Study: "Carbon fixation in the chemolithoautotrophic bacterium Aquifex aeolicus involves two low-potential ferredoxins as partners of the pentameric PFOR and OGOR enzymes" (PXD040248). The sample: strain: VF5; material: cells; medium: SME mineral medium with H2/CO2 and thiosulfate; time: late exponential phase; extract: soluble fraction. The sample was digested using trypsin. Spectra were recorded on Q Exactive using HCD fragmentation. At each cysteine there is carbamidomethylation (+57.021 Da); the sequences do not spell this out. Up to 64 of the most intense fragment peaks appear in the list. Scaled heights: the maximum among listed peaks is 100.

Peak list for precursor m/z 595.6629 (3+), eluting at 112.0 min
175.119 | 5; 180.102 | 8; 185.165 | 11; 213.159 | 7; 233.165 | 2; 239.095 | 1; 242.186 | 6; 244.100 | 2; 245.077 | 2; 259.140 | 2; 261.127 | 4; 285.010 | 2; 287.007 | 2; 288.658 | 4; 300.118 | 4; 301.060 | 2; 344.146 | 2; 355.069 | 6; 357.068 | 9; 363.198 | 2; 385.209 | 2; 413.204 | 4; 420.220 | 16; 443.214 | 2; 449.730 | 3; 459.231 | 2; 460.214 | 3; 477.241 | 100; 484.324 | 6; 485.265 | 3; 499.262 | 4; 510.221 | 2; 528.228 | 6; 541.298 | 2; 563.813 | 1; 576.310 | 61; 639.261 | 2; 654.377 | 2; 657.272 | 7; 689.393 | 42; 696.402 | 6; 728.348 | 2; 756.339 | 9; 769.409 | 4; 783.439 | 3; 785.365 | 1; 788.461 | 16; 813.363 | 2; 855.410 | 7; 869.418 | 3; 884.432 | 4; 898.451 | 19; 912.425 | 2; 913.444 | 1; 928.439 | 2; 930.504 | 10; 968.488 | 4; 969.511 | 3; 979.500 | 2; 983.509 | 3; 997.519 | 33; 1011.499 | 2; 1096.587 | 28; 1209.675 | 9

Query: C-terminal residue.
Arginine [R].

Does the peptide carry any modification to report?
No, none.

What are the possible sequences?
LKPSDIDEVVLVGGSTR
Confidence: confident, 99%

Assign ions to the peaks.
y1 = 175.119 | y3 = 363.198 | y4 = 420.220 | y5 = 477.241 | y6 = 576.310 | y6^2+ = 288.658 | y7 = 689.393 | y8 = 788.461 | b2 = 242.186 | b5 = 541.298 | b6 = 654.377 | b7 = 769.409 | b7^2+ = 385.209 | b8 = 898.451 | b8^2+ = 449.730 | b9 = 997.519 | b9^2+ = 499.262 | b10 = 1096.587 | b11 = 1209.675 | y2-17 = 259.140 | y5-18 = 459.231 | y5-17 = 460.214 | b9-18 = 979.500 | VL-28 internal = 185.165 | VL internal = 213.159 | DE internal = 245.077 | PSD internal = 300.118 | DID internal = 344.146 | PSDI internal = 413.204 | DEVV internal = 443.214 | PSDID internal = 528.228 | PSDIDE internal = 657.272
Likely co-fragmented peptide: LM[Oxidation]FSPDPLVR (2+, m/z 595.82): b2 = 261.127 | y4 = 484.324 | y6 = 696.402 | y7 = 783.439 | y8 = 930.504